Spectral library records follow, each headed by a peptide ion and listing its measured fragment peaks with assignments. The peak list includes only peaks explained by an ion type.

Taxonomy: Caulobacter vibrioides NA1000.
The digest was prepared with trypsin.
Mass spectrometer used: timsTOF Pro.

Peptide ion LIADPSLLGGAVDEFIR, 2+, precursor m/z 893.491
(1785.982 100) (p)
(1204.672 6) (b(13)-H2O)
(1189.666 7) (y(11))
(1076.570 15) (y(10))
(963.474 19) (y(9))
(906.472 14) (y(8))
(862.498 6) (b(9)-H2O)
(849.461 5) (y(7))
(780.416 9) (y(15)++)
(778.409 11) (y(6))
(710.411 21) (b(7))
(687.384 17) (y(13)++)
(679.339 17) (y(5))
(413.239 19) (b(4))
(397.210 8) (internal IADP)
(227.173 13) (b(2))
Confidence: very high

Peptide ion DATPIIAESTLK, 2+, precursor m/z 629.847
(971.576 100) (y(9))
(874.519 9) (y(8))
(761.438 33) (y(7))
(648.359 35) (y(6))
(620.845 10) (p-H2O++)
(611.345 7) (b(6))
(577.314 5) (y(5))
(536.809 8) (y(10)++)
(528.306 27) (y(10)-NH3++)
(395.266 11) (internal PIIA)
(385.171 4) (b(4))
(361.250 7) (y(3))
(324.230 11) (internal PII)
(288.116 7) (b(3))
Confidence: very high